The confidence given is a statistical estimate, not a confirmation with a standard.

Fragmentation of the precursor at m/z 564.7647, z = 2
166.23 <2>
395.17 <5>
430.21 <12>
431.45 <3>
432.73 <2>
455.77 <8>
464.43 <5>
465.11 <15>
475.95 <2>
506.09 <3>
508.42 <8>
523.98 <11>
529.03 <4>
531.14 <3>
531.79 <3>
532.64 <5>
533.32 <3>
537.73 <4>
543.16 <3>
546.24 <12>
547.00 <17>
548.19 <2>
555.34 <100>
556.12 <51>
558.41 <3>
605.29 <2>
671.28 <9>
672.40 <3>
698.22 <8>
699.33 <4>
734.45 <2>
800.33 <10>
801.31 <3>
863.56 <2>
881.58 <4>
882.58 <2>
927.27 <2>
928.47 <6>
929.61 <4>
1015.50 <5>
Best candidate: ISQEFETM[Oxidation]K
Match probability: 99%
Modified residues: oxidation on M8
Formula: C48H77N11O18S
Theoretical neutral mass: 1127.5169 Da
Precursor error: -1.8 ppm
Cleavages seen: 6 of 8
Precursor neutral mass: 1127.515 Da
Peak assignments:
ion	m/z
y3	395.17
y5	671.28
y6	800.33
y7	928.47
y7 2+	465.11
y8	1015.50
y8 2+	508.42
b5	605.29
y7-H2O 2+	455.77
a4	430.21
prec-H2O 2+	555.34
y5 isotope	672.40
y6 isotope	801.31
y7 isotope	929.61

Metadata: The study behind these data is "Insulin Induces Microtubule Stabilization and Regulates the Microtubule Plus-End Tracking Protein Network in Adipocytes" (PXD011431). Organisms in this study: Rattus norvegicus and Mus musculus. Fragment masses are of low resolution, good to about 0.5 m/z.